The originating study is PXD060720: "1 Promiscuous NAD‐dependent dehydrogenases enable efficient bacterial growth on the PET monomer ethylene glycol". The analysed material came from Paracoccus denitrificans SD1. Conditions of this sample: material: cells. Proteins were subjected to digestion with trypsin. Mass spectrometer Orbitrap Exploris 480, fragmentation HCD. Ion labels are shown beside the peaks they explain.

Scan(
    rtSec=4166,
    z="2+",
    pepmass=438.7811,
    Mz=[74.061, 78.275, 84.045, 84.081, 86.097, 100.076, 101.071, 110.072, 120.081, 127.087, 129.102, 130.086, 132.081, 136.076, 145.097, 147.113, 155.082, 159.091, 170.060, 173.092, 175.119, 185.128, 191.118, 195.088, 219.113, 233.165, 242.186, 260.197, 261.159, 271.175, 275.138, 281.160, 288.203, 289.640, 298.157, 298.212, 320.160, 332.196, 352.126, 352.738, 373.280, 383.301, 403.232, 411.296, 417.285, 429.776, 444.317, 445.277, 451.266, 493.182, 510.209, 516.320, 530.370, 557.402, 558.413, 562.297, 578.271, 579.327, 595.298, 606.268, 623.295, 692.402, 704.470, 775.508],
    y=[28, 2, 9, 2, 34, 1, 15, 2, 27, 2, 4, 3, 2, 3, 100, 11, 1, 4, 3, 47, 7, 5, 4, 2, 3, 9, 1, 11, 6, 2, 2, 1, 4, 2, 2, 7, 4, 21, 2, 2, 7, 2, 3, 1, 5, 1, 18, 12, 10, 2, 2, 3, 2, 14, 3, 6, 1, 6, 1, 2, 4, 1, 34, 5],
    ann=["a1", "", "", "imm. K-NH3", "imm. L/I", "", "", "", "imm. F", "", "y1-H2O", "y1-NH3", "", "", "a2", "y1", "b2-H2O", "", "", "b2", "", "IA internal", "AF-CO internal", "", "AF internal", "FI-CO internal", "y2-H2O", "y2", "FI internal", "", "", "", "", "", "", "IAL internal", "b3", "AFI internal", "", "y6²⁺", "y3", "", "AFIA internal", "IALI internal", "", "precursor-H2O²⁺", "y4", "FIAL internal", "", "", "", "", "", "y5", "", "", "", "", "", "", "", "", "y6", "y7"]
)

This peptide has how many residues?
8 residues in total.

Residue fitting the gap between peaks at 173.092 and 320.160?
With a residue mass of 147.068, phenylalanine (F) matches the gap of 147.068.

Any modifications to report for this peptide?
No, none to report.

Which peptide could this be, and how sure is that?
TAFIALIK, 0.90
Likely interfering peptide: WEHGLLQYLR/3 at m/z 438.90, with y1 (175.119), y2 (288.203), y3 (451.266), b4 (510.209), y4 (579.327), b5 (623.295)